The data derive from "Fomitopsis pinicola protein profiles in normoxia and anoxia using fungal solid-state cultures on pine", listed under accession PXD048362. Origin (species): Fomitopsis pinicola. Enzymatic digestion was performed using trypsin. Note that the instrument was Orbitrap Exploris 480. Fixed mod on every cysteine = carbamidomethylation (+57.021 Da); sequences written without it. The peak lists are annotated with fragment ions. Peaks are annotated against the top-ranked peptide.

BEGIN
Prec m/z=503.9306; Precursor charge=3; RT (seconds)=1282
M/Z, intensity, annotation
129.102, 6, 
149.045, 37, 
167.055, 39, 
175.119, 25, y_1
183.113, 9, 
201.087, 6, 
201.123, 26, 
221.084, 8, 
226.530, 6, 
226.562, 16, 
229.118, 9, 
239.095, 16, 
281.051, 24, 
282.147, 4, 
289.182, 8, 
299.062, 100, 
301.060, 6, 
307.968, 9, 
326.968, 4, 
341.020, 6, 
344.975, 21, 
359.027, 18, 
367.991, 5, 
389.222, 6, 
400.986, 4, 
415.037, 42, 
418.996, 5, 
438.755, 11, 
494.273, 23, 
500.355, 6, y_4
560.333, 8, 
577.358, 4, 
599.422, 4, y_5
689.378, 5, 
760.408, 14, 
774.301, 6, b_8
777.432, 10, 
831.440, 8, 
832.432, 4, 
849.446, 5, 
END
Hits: {"EGDRGDSGHVIVLR": "strong"}
Modified residues: none; Chemical formula: C62H104N22O22; Theoretical neutral mass: 1508.7696 Da; Matched intensity: 7%; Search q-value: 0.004; Source protein: Choline/carnitine acyltransferase domain-containing protein (FOMPIDRAFT_1117071, S8EDA4); Protein positions: 190-203; Residues whose order the peaks leave open: E1-G8, I11-L13